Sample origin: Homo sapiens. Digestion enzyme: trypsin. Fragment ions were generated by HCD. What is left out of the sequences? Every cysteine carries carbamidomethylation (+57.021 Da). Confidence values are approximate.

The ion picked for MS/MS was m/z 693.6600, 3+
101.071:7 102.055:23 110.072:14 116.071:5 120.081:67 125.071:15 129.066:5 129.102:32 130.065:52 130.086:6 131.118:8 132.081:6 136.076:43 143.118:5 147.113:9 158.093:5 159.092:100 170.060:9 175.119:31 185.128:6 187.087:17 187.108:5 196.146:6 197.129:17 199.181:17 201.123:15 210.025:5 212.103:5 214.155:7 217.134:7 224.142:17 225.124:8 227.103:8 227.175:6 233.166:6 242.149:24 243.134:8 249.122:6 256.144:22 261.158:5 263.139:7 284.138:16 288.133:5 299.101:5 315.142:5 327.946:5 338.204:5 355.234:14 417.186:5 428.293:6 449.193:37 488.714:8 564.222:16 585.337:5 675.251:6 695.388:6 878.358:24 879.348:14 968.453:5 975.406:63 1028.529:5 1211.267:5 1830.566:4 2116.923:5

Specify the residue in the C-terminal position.
Arginine, i.e. R.

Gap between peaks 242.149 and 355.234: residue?
Observed 113.085, residue mass 113.084, matched to leucine or isoleucine (L/I).

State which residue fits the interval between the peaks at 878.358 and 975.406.
Gap of 97.048 observed, consistent with residue mass 97.053 for proline (P).

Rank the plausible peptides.
QLIFTWWEPWQDCNR [0.99]

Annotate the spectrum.
101.071 → a1
102.055 → imm E
120.081 → imm F
158.093 → y1-NH3
159.092 → imm W
175.119 → y1
199.181 → internal-LI-CO
214.155 → a2
224.142 → b2-H2O
225.124 → b2-NH3
227.103 → internal-EP
227.175 → internal-LI
233.166 → internal-IF-CO
242.149 → b2
249.122 → internal-FT
256.144 → internal-PW-CO
261.158 → internal-IF
284.138 → internal-PW
288.133 → internal-TW
338.204 → b3-NH3
355.234 → b3
449.193 → y3
564.222 → y4
585.337 → b5-H2O
675.251 → y5-NH3
878.358 → y6
975.406 → y7

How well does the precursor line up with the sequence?
Computed m/z 693.6562, giving +5.4 ppm error.